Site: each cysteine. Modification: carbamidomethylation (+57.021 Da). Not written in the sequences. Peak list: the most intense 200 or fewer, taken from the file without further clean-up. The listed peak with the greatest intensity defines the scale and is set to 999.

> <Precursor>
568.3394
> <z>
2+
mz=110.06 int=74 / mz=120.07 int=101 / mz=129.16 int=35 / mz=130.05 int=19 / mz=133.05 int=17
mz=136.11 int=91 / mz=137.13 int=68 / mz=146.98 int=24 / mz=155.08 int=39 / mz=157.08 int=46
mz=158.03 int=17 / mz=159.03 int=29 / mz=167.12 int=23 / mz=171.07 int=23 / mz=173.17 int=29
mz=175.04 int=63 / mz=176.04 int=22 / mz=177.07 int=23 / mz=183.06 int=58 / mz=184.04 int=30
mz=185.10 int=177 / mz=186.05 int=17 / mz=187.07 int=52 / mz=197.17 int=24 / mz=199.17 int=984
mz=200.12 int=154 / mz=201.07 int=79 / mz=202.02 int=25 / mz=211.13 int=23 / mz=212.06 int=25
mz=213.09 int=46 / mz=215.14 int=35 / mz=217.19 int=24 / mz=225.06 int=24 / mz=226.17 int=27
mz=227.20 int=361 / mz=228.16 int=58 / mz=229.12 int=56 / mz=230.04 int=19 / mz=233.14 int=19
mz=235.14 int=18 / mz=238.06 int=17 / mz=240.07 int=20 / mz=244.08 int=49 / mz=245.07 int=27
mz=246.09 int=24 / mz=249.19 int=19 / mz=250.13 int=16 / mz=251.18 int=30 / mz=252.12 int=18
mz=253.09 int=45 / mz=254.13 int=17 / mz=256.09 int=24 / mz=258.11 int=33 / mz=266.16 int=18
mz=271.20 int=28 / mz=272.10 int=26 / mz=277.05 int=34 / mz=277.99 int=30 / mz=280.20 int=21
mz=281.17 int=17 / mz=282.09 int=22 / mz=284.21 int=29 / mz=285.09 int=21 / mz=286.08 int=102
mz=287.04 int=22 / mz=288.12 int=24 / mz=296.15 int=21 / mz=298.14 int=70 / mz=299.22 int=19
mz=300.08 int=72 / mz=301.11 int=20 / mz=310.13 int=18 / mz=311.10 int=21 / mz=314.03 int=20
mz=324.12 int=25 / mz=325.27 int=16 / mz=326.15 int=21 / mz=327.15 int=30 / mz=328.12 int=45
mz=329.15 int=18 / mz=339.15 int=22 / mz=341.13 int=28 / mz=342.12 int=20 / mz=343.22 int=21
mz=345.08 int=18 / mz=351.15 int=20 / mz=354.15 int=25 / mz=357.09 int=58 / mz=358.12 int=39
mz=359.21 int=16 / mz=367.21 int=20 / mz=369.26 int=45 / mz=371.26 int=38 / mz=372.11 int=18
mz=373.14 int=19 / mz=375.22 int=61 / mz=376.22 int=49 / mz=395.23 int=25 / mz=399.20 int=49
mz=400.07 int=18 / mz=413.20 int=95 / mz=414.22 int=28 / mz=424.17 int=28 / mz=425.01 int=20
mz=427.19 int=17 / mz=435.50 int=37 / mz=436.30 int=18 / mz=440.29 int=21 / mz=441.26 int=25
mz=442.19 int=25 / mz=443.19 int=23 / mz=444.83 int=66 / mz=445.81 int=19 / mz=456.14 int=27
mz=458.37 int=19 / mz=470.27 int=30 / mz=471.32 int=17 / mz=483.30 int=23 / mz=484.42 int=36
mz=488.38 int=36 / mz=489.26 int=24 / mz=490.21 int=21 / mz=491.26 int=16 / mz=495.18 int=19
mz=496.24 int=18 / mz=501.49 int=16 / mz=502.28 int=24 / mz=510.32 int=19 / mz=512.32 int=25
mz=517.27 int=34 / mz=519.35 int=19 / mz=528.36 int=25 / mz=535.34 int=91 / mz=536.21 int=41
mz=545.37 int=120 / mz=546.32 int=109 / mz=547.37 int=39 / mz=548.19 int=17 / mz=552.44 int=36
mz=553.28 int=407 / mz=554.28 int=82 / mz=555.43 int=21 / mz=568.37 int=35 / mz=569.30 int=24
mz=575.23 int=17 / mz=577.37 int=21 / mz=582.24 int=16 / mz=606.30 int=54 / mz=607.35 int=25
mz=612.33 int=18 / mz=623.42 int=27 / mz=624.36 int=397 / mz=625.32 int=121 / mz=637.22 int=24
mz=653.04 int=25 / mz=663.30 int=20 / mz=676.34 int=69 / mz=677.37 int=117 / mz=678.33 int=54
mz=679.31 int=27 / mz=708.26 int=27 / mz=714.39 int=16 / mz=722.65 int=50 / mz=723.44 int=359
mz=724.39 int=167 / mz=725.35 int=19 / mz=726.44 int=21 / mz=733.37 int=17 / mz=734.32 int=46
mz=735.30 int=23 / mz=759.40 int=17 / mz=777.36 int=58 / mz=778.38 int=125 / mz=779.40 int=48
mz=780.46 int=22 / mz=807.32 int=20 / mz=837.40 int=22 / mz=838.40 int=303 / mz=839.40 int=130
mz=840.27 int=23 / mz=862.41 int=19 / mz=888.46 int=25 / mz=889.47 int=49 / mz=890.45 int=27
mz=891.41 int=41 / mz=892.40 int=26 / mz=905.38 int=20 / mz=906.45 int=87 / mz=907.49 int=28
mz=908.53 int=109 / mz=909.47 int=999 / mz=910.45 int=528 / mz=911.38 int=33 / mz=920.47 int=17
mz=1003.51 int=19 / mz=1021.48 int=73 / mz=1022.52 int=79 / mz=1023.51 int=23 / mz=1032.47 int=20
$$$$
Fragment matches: 909.47 y_9 | 199.17 a_2 | 910.45 y_9 M+1 | 553.28 y_5 | 624.36 y_6 | 227.20 b_2 | 723.44 y_7 | 838.40 y_8 | 185.10 y_1 | 724.39 y_7 M+1 | 839.40 y_8 M+1 | 625.32 y_6 M+1 | 413.20 b_4 | 535.34 y_5-H2O | 554.28 y_5 M+1 | 1022.52 y_10 | 606.30 y_6-H2O | 369.26 y_3 | 891.41 y_9-H2O | 414.22 b_4 M+1 | 395.23 b_4-H2O | 512.32 b_5 | 167.12 y_1-H2O | 1023.51 y_10 M+1
Rank 1: LIADVAPSAIR[Label:13C(6)15N(4)]
Confidence in the match: secure, 99%
Alternatives: none
Molecular formula: C44[13C]6H88N10[15N]4O15 | Theoretical neutral mass: 1134.6636 Da | Mass error: +0.5 ppm | Explained intensity: 48% | Bonds covered: 8 of 10

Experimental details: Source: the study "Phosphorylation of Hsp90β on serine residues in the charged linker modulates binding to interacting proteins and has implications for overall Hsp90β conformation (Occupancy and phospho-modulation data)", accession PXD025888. The sample derives from Homo sapiens. Tandem mass spectra were obtained on Orbitrap Fusion. Expect fragment mass errors of up to 0.5 m/z.